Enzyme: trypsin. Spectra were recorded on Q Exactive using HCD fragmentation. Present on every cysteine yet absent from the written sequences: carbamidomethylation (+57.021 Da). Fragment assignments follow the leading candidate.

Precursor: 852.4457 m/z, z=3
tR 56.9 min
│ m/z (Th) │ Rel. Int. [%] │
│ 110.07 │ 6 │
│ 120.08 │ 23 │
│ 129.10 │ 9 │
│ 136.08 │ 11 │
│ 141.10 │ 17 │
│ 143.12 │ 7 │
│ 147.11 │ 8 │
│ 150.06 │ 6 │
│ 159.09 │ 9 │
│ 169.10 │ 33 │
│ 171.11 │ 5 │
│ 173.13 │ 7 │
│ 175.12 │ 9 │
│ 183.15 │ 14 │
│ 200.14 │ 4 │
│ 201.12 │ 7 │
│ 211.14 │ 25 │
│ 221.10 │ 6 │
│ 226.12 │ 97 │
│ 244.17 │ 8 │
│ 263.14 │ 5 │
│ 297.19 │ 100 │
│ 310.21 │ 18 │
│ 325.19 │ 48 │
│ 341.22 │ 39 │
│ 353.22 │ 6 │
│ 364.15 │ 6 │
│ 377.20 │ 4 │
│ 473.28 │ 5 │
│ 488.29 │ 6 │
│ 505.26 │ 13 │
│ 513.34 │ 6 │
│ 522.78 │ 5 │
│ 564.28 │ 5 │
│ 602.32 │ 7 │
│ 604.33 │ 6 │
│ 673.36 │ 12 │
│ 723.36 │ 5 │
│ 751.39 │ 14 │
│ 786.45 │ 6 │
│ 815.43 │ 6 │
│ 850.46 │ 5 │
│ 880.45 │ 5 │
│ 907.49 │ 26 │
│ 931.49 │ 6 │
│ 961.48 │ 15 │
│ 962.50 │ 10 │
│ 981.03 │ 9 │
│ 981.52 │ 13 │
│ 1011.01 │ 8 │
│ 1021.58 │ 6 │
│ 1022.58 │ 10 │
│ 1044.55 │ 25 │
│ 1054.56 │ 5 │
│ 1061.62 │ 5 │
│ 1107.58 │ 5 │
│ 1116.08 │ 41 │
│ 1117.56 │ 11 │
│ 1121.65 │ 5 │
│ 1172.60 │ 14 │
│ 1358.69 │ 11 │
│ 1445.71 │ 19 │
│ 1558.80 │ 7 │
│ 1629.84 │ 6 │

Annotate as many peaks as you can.
297.19 = a4, 226.12 = b3, 325.19 = b4, 1116.08 = y20^2, 169.10 = b2, 907.49 = y9, 211.14 = internal PL, 1044.55 = y10, 120.08 = imm(F), 1445.71 = y13, 310.21 = internal VPL, 141.10 = a2, 961.48 = y17^2, 1172.60 = y11, 751.39 = y7, 183.15 = internal PL-CO, 505.26 = y5, 673.36 = internal PLVYEA, 1358.69 = y12, 136.08 = imm(Y), 175.12 = y1, 159.09 = imm(W), 1011.01 = y18^2, 201.12 = internal LS, 173.13 = internal LS-CO, 1558.80 = y14, 602.32 = internal PLVYE, 604.33 = y6, 110.07 = imm(H), 1629.84 = y15, 364.15 = internal YEA, 815.43 = y15^2, 1054.56 = b20^2, 263.14 = internal VY, 522.78 = y10^2, 850.46 = y8, 473.28 = internal PLVY, 723.36 = y13^2, 377.20 = y3

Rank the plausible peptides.
PAGVPLVYEALSWQHGVFVGAAMR - 99%